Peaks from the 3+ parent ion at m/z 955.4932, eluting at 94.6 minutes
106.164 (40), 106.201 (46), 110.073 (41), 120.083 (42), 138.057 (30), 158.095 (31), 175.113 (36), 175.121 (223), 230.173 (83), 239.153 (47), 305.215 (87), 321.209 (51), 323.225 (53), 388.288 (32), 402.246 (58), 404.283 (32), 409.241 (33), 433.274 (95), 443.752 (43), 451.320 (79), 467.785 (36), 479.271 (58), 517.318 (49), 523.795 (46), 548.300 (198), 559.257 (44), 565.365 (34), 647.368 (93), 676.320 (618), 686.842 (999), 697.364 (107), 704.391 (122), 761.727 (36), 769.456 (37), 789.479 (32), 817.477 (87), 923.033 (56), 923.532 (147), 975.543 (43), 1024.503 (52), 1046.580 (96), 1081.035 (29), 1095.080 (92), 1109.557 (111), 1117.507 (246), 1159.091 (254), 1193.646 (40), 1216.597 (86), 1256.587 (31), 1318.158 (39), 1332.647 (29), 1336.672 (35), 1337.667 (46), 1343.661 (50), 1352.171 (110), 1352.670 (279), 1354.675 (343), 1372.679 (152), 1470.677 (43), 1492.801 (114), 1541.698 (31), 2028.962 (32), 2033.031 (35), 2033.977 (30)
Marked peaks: 175.121 [y1], 676.320 [y6], 1117.507 [y10], 559.257 [y10(2+)], 1372.679 [y12], 686.842 [y12(2+)], 1024.503 [y19(2+)], 1109.557 [y21(2+)], 1159.091 [y22(2+)], 1216.597 [y23(2+)], 433.274 [b1], 548.300 [b2], 647.368 [b3], 704.391 [b4], 817.477 [b5], 975.543 [b7], 1046.580 [b8], 1193.646 [b9], 1492.801 [b12], 1095.080 [b18(2+)], 158.095 [y1-NH3], 1256.587 [y11-NH3], 1354.675 [y12-H2O], 1470.677 [y13-NH3], 1336.672 [b23-H2O(2+)], 789.479 [a5], 120.083 [imm. F], 305.215 [tag ion]
ID: [+304.2071]-QDVGISAAFLADVRPQTDGC[+57.0215]NGLR (0.99)
Monoisotopic mass: 2863.4571 Da | Error: +0.2 ppm | From protein: General transcription factor IIH subunit 1 (GTF2H1, P32780) | Location: 162-185 | Species: Homo sapiens | Precursor neutral mass: 2863.458 Da | Stretches of unproven order: S6-A7, L10-D12, V13-R14, P15-D18, G19-L23

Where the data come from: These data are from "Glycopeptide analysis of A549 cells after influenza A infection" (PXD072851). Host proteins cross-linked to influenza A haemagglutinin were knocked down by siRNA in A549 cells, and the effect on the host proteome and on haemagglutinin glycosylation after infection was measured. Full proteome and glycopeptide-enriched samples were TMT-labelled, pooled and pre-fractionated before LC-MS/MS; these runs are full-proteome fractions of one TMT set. Cells lysed in strong lysis buffer, trypsin digestion, TMT labelling, glycopeptide enrichment with phenylboronic acid beads (glyco proteome), off-line pre-fractionation, nano-LC-MS/MS on Orbitrap (Q Exactive Plus / Exploris 480). The sample: organism: Homo sapiens; influenza A virus; strain: A549; material: cells; fraction: F13. Enzyme used for proteolysis: trypsin. Fragmentation method: HCD.